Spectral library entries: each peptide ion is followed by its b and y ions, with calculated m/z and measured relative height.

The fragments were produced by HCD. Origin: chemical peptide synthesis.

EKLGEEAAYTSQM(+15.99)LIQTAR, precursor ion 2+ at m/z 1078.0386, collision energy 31
```
[1327.67,100] y11
[1164.60,99] y10
[371.23,91] b3
[1398.70,86] y12
[1469.74,79] y13
[475.26,65] y4
[1784.85,61] y16
[1013.52,59] y18^2+
[175.12,52] y1
[1063.56,42] y9
[1598.78,42] y14
[991.47,42] b9
[828.41,39] b8
[258.14,29] b2
[347.20,28] y3
[701.43,28] y6
[588.35,27] y5
[557.29,25] b5
[848.47,24] y7
[686.34,21] b6
[246.16,20] y2
```

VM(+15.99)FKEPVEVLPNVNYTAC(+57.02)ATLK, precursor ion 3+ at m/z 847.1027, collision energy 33
```
[1351.67,100] y12
[764.40,67] y7
[488.74,66] b8^2+
[1041.50,64] y9
[976.48,62] b8
[676.34,60] y12^2+
[651.32,41] b5
[1075.55,41] b9
[927.46,40] y8
[847.44,36] b7
[663.35,35] y6
[247.11,33] b2
[538.28,33] b9^2+
[1188.63,32] b10
[592.31,30] y5
[1140.56,27] b20^2+
[1140.57,27] y10
[1254.61,18] y11
[361.24,15] y3
[147.11,14] y1
[432.28,13] y4
[394.18,13] b3
[424.22,11] b7^2+
[374.69,10] b6^2+
[260.20,10] y2
[522.27,9] b4
[732.88,7] y13^2+
[748.37,5] b6
[594.82,5] b10^2+
[1464.75,3] y13
[749.90,2] b13^2+
```

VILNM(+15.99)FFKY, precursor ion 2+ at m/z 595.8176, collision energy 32
```
[978.48,100] y7
[213.16,67] b2
[865.39,43] y6
[310.18,35] y2
[182.08,26] y1
[1091.56,16] y8
[751.35,15] y5
[604.31,13] y4
[457.24,13] y3
[587.32,5] b5
[326.24,4] b3
[489.74,3] y7^2+
[734.39,3] b6
[376.18,3] y5^2+
[546.28,2] y8^2+
[440.29,2] b4
```

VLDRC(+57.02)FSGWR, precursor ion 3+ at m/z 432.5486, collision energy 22
```
[542.24,100] y8^2+
[598.79,75] y9^2+
[505.25,8] y4
[213.16,7] b2
[418.22,7] y3
[484.73,6] y7^2+
[439.71,1] b7^2+
[644.32,1] b5
[253.13,1] y4^2+
[652.32,1] y5
[361.20,1] y2
[175.12,1] y1
[396.20,1] b6^2+
[791.39,1] b6
[322.66,1] b5^2+
[812.35,1] y6
[326.66,1] y5^2+
[242.65,1] b4^2+
[209.61,1] y3^2+
[328.19,1] b3
[484.29,1] b4
[406.68,1] y6^2+
[878.42,1] b7
[468.22,1] b8^2+
```

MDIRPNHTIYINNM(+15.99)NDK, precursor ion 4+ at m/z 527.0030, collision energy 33
```
[483.23,100] b8^2+
[539.78,64] b9^2+
[621.31,61] b10^2+
[432.71,26] b7^2+
[637.26,24] y5
[147.11,24] y1
[376.18,22] y3
[523.22,20] y4
[751.30,19] y6
[262.14,12] y2
[734.87,9] b12^2+
[727.36,9] b6
[677.85,7] b11^2+
[247.07,7] b2
[613.31,6] b5
[864.41,6] b7
[319.13,5] y5^2+
[516.26,5] b4
[1078.55,5] b9
[965.46,4] b8
[791.89,3] b13^2+
[865.41,3] b14^2+
[1241.58,2] y10
[1241.61,2] b10
[1027.45,2] y8
[653.63,2] b16^3+
[922.43,2] b15^2+
[360.16,1] b3
[322.49,1] b8^3+
[262.11,1] y4^2+
[577.28,1] b14^3+
```

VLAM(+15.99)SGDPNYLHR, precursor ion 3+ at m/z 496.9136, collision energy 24
```
[638.79,100] y11^2+
[400.21,43] y6^2+
[213.16,30] b2
[603.27,24] y10^2+
[799.42,22] y6
[529.75,21] y9^2+
[695.33,15] y12^2+
[690.31,10] b7
[425.26,10] y3
[588.33,8] y4
[312.18,8] y2
[1058.50,8] y9
[284.20,5] b3
[175.12,5] y1
[486.24,5] y8^2+
[431.23,3] b4
[901.41,3] b9
[971.47,3] y8
[702.37,2] y5
[457.73,2] y7^2+
[294.67,2] y4^2+
[914.45,1] y7
[213.13,1] y3^2+
[518.26,1] b5
[1064.47,1] b10
[156.59,1] y2^2+
[351.69,1] y5^2+
[787.37,1] b8
```

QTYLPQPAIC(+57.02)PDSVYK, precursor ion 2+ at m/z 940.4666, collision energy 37
```
[1149.56,100] y10
[708.36,98] y6
[230.11,95] b2
[393.18,78] b3
[868.39,74] y7
[1374.67,41] y12
[310.18,37] y2
[496.28,32] y4
[147.11,24] y1
[981.47,19] y8
[611.30,10] y5
```

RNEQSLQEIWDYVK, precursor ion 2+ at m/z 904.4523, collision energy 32
```
[1399.66,100] b11
[985.47,88] b8
[1098.55,62] b9
[147.11,41] y1
[409.24,31] y3
[246.18,31] y2
[856.43,30] b7
[493.24,29] b8^2+
[728.37,26] b6
[1562.72,23] b12
[524.27,22] y4
[710.35,21] y5
[1284.63,14] b10
[615.28,13] b5
[400.19,10] b3
[642.82,10] b10^2+
[528.25,10] b4
[1661.79,9] b13
[428.72,6] b7^2+
[549.78,6] b9^2+
[823.43,5] y6
[952.48,4] y7
[1080.54,4] y8
[781.87,2] b12^2+
```

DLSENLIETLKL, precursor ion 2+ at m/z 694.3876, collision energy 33
```
[229.12,100] b2
[260.20,94] y2
[1159.66,68] y10
[603.37,65] y5
[716.46,62] y6
[943.58,47] y8
[474.33,39] y4
[316.15,29] b3
[829.54,29] y7
[672.32,26] b6
[1072.62,24] y9
[373.28,20] y3
[132.10,16] y1
[559.24,12] b5
[445.19,8] b4
[785.40,4] b7
```

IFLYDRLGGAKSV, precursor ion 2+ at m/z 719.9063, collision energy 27
```
[261.16,100] b2
[661.37,87] b12^2+
[663.36,54] y12^2+
[589.83,48] y11^2+
[1178.65,45] y11
[1065.57,39] y10
[1106.60,35] b10
[374.24,26] b3
[617.85,24] b11^2+
[902.51,17] y9
[333.21,17] y3
[787.48,16] y8
[205.12,16] y2
[1234.69,14] b11
[921.52,8] b7
[533.29,8] y10^2+
[518.28,7] b9^2+
[518.29,7] y6
[978.54,7] b8
[808.44,7] b6
[1035.56,6] b9
[1325.72,6] y12
[461.26,4] b7^2+
[461.27,4] y5
[404.25,4] y4
[631.38,4] y7
[537.31,2] b4
[553.80,1] b10^2+
[394.24,1] y8^2+
[118.09,1] y1
```

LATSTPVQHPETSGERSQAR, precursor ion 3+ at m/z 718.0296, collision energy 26
```
[839.92,100] y15^2+
[984.48,20] y18^2+
[933.96,16] y17^2+
[890.44,12] y16^2+
[890.44,12] y8
[609.30,8] y11^2+
[677.83,7] y12^2+
[286.18,6] b3
[185.13,6] b2
[741.86,5] y13^2+
[474.26,5] b5
[791.39,3] y14^2+
[1020.00,3] y19^2+
[935.49,3] b9
[373.21,2] b4
[496.25,1] y9^2+
```

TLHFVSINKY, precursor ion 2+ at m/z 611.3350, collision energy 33
```
[352.20,100] b3
[504.27,71] y8^2+
[182.08,59] y1
[499.27,51] b4
[310.18,44] y2
[598.33,40] b5
[870.47,35] y7
[685.37,32] b6
[424.22,26] y3
[723.40,22] y6
[624.34,21] y5
[1007.53,18] y8
[215.14,9] b2
[798.45,9] b7
[343.19,5] b6^2+
[537.30,5] y4
```